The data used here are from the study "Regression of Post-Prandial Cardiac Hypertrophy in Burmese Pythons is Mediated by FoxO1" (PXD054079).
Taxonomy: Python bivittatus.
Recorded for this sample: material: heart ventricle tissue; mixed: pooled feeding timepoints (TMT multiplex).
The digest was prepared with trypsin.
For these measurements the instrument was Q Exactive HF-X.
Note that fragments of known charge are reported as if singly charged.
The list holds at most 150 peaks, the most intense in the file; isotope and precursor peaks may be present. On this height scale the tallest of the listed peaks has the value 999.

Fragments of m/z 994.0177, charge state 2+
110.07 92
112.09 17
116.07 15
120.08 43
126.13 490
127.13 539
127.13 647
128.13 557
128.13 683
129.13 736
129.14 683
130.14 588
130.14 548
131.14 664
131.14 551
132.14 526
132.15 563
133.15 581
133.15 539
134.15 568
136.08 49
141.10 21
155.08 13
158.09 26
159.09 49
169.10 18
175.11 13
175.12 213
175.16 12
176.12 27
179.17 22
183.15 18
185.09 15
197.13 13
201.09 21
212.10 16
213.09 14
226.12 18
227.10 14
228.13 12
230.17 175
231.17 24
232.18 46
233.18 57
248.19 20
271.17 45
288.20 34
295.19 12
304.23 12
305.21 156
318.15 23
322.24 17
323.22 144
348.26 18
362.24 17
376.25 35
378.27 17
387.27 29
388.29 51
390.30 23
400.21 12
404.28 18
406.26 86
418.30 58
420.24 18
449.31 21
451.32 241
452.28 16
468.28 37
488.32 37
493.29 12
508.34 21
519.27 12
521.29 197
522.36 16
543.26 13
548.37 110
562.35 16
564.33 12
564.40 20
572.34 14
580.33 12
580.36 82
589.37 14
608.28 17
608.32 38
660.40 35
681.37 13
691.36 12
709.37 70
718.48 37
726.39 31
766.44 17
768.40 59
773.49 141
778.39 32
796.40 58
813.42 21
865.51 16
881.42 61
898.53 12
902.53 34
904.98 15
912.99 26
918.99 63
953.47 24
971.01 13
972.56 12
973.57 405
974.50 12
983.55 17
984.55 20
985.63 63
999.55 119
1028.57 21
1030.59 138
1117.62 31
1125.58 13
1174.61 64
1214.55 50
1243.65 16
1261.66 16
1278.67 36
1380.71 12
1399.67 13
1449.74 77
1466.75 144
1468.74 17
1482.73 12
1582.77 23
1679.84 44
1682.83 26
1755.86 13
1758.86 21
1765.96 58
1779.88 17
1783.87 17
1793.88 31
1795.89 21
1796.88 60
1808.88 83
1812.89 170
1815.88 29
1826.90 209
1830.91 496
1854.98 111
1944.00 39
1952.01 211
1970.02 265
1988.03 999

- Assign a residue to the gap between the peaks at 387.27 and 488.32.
  Measured gap 101.05 versus residue mass 101.05: a match to threonine (T).

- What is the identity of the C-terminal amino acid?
  Arginine (R)

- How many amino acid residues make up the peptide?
  15 residues.

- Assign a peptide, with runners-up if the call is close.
  - [+304.2071]-TDSTSW[+31.9898]AELATTVIR [fairly high]

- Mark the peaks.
  m/z 129.13: tag reporter
m/z 128.13: tag reporter
m/z 129.14: tag reporter
m/z 131.14: tag reporter
m/z 127.13: tag reporter
m/z 130.14: tag reporter
m/z 133.15: tag reporter
m/z 134.15: tag reporter
m/z 132.15: tag reporter
m/z 128.13: tag reporter
m/z 131.14: tag reporter
m/z 130.14: tag reporter
m/z 133.15: tag reporter
m/z 127.13: tag reporter
m/z 132.14: tag reporter
m/z 126.13: tag reporter
m/z 973.57: y(9)+
m/z 175.12: y(1)+
m/z 521.29: b(2)+
m/z 305.21: cleaved tag
m/z 1466.75: y(13)+
m/z 773.49: y(7)+
m/z 406.26: b(1)+
m/z 709.37: b(4)+
m/z 1174.61: y(10)-NH3+
m/z 768.40: a(5)+
m/z 796.40: b(5)+
m/z 1214.55: b(8)+
m/z 159.09: Imm-W
m/z 271.17: y(2)-NH3+
m/z 608.32: b(3)+
m/z 488.32: y(4)+
m/z 1278.67: y(11)+
m/z 660.40: y(6)+
m/z 288.20: y(2)+
m/z 902.53: y(8)+
m/z 778.39: b(5)-H2O+
m/z 387.27: y(3)+
m/z 176.12: y(1)+ M+1
m/z 158.09: y(1)-NH3+
m/z 378.27: a(1)+
m/z 112.09: Imm-R-NH3
m/z 572.34: y(5)-NH3+
m/z 589.37: y(5)+
m/z 681.37: a(4)+
m/z 691.36: b(4)-H2O+
m/z 580.33: a(3)+
m/z 493.29: a(2)+

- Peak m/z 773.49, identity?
  Peak m/z 773.49 -> y(7)+: the last 7 residues (LATTVIR), charge 1+.

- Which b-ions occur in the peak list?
  b1, b2, b3, b4, b5 and b8.

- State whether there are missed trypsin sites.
  Zero.